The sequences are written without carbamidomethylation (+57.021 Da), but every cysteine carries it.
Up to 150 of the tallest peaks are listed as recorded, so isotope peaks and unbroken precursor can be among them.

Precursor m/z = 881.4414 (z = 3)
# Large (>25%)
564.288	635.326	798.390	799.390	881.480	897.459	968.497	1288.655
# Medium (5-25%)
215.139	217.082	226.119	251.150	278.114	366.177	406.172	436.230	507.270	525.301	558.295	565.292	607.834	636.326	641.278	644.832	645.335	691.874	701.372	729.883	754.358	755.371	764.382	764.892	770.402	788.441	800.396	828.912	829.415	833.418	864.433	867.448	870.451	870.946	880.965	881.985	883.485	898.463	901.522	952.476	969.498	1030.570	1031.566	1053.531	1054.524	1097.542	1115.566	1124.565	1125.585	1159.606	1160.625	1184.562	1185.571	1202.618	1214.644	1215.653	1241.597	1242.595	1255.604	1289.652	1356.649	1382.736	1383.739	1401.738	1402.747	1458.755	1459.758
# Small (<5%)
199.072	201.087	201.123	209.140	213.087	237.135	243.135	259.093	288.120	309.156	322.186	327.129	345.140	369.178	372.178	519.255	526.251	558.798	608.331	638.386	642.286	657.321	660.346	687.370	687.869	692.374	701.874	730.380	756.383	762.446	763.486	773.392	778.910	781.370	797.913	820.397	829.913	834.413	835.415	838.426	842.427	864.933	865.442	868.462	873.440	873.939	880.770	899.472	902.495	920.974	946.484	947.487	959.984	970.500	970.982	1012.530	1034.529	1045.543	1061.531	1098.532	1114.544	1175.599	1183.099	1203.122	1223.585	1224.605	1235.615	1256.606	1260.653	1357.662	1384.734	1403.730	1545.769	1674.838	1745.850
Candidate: YNQLLRIEEELGSEAVYAGANFR (very high, 99%)
Elemental formula: C117H180N32O38
Calculated monoisotopic mass: 2641.3136 Da
Cleavages seen: 19 of 22
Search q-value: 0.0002
Assignments: 322.186 y2, 436.230 y3, 507.270 y4, 564.288 y5, 635.326 y6, 798.390 y7, 897.459 y8, 968.497 y9, 1097.542 y10, 1184.562 y11, 1241.597 y12, 1183.099 y21^2+, 278.114 b2, 406.172 b3, 519.255 b4, 788.441 b6, 901.522 b7, 1030.570 b8, 1159.606 b9, 1288.655 b10, 644.832 b10^2+, 1401.738 b11, 701.372 b11^2+, 1458.755 b12, 729.883 b12^2+, 1545.769 b13, 773.392 b13^2+, 1674.838 b14, 1745.850 b15, 873.440 b15^2+, 781.370 y7-17, 1223.585 y12-18, 1053.531 y19-18^2+, 764.382 b13-18^2+, 828.912 b14-18^2+, 864.433 b15-18^2+, 1260.653 a10, 199.072 internal SE-18, 201.087 internal EA, 215.139 internal IE-28, 217.082 internal SE, 243.135 internal IE, 259.093 internal EE, 288.120 internal SEA, 345.140 internal GSEA, 372.178 internal IEE, 565.292 y5 M+1, 636.326 y6 M+1, 645.335 b10^2+ M+1, 701.874 b11^2+ M+1, 730.380 b12^2+ M+1, 799.390 y7 M+1, 800.396 y7 M+2, 829.415 b14-18^2+ M+1, 829.913 b14-18^2+ M+2, 864.933 b15-18^2+ M+1, 873.939 b15^2+ M+1, 898.463 y8 M+1, 899.472 y8 M+2, 969.498 y9 M+1, 970.500 y9 M+2, 1031.566 b8 M+1, 1185.571 y11 M+1, 1242.595 y12 M+1, 1289.652 b10 M+1, 1402.747 b11 M+1, 1459.758 b12 M+1

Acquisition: Digestion: trypsin. Spectra from Q Exactive HF.